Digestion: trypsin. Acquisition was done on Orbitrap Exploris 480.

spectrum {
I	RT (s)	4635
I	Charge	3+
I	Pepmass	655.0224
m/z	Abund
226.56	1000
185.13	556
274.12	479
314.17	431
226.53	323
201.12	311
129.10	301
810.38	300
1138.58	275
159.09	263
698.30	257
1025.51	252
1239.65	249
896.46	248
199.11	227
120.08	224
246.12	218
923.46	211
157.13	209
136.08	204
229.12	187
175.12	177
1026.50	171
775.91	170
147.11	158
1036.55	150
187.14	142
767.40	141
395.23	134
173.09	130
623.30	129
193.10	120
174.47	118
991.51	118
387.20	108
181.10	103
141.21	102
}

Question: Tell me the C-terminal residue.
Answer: Arginine [R].

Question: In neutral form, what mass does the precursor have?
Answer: 1962.045 Da = 3 × (m/z − 1.00728).

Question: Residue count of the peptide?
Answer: A total of 18 residues.

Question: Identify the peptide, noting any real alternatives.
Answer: LAEVPTITIEEIEAHAAR
Confidence in the match: very strong
Close rivals: -

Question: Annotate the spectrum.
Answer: a2 157.13, y1 175.12, b2 185.13, b3 314.17, b4-H2O 395.23, y7 767.40, y14++ 775.91, y8 896.46, y9 1025.51, y10 1138.58, y11 1239.65

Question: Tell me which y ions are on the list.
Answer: y1, y7, y8, y9, y10, y11 and y14.

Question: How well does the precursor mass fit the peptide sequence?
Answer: +1.6 ppm, based on a calculated m/z of 655.0213.

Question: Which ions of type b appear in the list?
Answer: b2 and b3.

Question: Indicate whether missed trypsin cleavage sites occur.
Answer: None.